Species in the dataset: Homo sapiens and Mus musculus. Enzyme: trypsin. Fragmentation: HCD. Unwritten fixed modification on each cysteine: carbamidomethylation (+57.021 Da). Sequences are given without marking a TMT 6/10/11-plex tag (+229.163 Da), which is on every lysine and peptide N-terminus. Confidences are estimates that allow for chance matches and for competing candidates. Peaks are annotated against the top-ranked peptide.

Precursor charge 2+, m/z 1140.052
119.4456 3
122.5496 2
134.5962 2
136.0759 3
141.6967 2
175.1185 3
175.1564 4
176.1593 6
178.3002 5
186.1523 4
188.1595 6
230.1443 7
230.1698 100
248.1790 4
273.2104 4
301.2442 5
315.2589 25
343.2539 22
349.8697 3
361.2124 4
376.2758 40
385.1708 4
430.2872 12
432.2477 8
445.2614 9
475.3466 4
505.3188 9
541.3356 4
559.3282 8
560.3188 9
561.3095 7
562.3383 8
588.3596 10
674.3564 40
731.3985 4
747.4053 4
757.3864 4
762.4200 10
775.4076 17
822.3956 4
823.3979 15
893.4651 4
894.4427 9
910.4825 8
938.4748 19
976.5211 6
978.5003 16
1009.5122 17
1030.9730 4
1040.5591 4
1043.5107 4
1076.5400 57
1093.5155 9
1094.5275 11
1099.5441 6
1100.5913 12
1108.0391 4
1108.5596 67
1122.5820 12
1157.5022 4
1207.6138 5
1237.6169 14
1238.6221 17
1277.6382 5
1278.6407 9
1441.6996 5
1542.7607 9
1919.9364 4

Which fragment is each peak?
376.2758,y1 +K
505.3188,y2 +E
343.2539,b1 +I
430.2872,b2 +S
559.3282,b3 +E
674.3564,b4 +D
775.4076,b5 +T
938.4748,b6 +Y
1009.5122,b7 +A
1122.5820,b8 +L
1237.6169,b9 +D
588.3596,y3-CH4SO
762.4200,y5-CH4SO
978.5003,y7-CH4SO
1093.5155,y8-CH4SO
1277.6382,y10-CH4SO
757.3864,b5-H2O
315.2589,a1
747.4053,a5
136.0759,Y immonium
230.1698,tag ion
1094.5275,y8-CH4SO M+1
1238.6221,b9 M+1

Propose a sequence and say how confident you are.
1. ISEDTYALDSESSM(+15.99)EK - 99%

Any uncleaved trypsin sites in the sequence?
None present.

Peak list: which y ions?
y1 and y2.